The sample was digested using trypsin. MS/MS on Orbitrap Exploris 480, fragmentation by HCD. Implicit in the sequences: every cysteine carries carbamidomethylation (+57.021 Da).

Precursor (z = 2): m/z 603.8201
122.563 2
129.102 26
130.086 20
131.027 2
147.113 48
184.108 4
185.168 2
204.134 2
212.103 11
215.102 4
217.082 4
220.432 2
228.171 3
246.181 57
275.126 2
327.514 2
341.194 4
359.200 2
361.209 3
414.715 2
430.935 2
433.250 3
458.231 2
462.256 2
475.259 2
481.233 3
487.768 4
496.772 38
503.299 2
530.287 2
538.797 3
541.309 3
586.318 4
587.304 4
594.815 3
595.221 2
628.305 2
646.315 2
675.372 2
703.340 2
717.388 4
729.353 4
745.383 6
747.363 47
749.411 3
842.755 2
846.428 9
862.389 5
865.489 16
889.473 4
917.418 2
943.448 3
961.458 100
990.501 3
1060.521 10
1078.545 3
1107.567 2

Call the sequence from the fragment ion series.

Precursor record: m/z 603.8201 | charge 2+ | neutral mass 1205.626 Da.

y ladder from the C-terminus, baseline water + proton = 19.018:
y1 147.113: +128.095 = K
y2 246.181: +99.068 = V
y3 361.209: +115.028 = D
y4 462.256: +101.047 = T
y? 1107.567: +645.311 = residues left unassigned
End of the y ladder to MH+: 99.07 = V

Reading the b ions from the N-terminus, with a proton (1.007) as the start:
b2 215.102: +214.095 = a mass that would fit D + V
b4 458.231: +243.129 = a mass that would fit D + K, or R + S
b6 646.315: +188.084 = a mass that would fit S + T
b7 745.383: +99.068 = V
b8 846.428: +101.045 = T
b9 961.458: +115.030 = D
b10 1060.521: +99.063 = V
MH+ less water exceeds the last b ion by 128.10, corresponding to K

From b 215.102, y 1107.567 and the neutral mass: 115.03 = D

Combined: VD[243.129 Da][188.084 Da]VTDVK. These steps give only the mass of each gap.

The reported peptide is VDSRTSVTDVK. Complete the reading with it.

Gap 243.129 -> SR (243.133)
Gap 188.084 -> TS (188.080)
Its calculated mass is 1205.625 Da, and the precursor gives 1205.626.

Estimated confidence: 0.99
Annotated peaks: y1 at 147.113, y2 at 246.181, y3 at 361.209, y4 at 462.256, y9^2 at 496.772, y10 at 1107.567, b2 at 215.102, b4 at 458.231, b6 at 646.315, b7 at 745.383, b8 at 846.428, b9 at 961.458, b9^2 at 481.233, b10 at 1060.521, y1-H2O at 129.102, y1-NH3 at 130.086, y2-H2O at 228.171, y9-H2O^2 at 487.768, b6-H2O at 628.305, b8-H2O^2 at 414.715, b9-H2O at 943.448, a7 at 717.388, parent-H2O^2 at 594.815, internal TD at 217.082